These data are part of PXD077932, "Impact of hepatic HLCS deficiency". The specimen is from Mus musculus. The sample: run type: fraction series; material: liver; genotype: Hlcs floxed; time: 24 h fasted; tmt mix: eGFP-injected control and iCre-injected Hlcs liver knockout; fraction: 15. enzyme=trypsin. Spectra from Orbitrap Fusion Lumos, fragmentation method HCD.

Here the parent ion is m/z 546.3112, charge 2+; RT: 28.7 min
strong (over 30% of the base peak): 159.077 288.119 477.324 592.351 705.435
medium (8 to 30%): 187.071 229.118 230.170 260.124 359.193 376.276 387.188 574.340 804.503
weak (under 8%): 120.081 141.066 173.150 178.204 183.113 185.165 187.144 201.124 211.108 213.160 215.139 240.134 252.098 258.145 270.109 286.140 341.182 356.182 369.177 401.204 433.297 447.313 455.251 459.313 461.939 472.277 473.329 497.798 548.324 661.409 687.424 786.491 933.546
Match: TGEVIDTK(tmt)
Posterior probability: 99%
Modified residues: a TMT 6/10/11-plex tag on K8
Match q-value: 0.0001
From protein: Protein FAM3C (Fam3c, Q91VU0)
Organism: Mus musculus
Order taken from the database: T1-G2
Fragment annotation: {"376.276": "y1", "477.324": "y2", "592.351": "y3", "705.435": "y4", "804.503": "y5", "933.546": "y6", "159.077": "b2", "288.119": "b3", "387.188": "b4", "459.313": "y2-H2O", "574.340": "y3-H2O", "687.424": "y4-H2O", "786.491": "y5-H2O", "141.066": "b2-H2O", "270.109": "b3-H2O", "369.177": "b4-H2O", "260.124": "a3", "359.193": "a4", "185.165": "VI-CO internal", "187.071": "GE internal", "201.124": "EV-CO internal", "211.108": "EV-H2O internal", "213.160": "VI internal", "229.118": "EV internal", "286.140": "GEV internal", "230.170": "tag ion"}